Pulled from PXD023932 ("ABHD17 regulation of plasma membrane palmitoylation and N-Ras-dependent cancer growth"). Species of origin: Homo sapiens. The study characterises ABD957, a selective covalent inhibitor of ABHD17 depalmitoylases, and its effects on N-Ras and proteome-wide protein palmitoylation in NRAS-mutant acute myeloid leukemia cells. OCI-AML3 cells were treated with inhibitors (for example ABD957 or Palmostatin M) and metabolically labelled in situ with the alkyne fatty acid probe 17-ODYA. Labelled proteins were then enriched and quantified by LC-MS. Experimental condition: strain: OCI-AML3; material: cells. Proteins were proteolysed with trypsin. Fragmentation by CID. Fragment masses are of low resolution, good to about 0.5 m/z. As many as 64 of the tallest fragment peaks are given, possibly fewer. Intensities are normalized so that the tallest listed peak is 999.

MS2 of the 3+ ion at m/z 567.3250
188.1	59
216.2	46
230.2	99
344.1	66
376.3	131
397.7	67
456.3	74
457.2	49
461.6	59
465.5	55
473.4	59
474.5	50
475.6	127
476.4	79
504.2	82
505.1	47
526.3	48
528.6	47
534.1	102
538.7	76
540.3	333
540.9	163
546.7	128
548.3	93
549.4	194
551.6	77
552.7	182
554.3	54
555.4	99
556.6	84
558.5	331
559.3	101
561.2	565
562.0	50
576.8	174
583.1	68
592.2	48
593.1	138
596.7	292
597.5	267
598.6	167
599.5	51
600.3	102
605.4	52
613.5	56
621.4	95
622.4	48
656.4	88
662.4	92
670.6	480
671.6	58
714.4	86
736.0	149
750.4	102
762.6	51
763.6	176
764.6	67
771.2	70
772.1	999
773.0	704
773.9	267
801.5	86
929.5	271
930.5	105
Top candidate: [TMT6plex]-K[TMT6plex]AYEELFWR (high)
Modified residues: a TMT 6/10/11-plex tag on the N-terminus and a TMT 6/10/11-plex tag on K1; Error: +1.9 ppm; Intensity explained: 23%; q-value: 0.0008; Protein: Inactive ubiquitin thioesterase OTULINL (OTULINL, Q9NUU6); Protein's organism: Homo sapiens; Order taken from the database: K1-E4
Fragment matches: 540.3 [b5++] | 561.2 [precursor-H2O+++] | 596.7 [b6++] | 621.4 [y4+] | 622.4 [y4+ 13C] | 670.6 [b7++] | 750.4 [y5+] | 763.6 [b8++]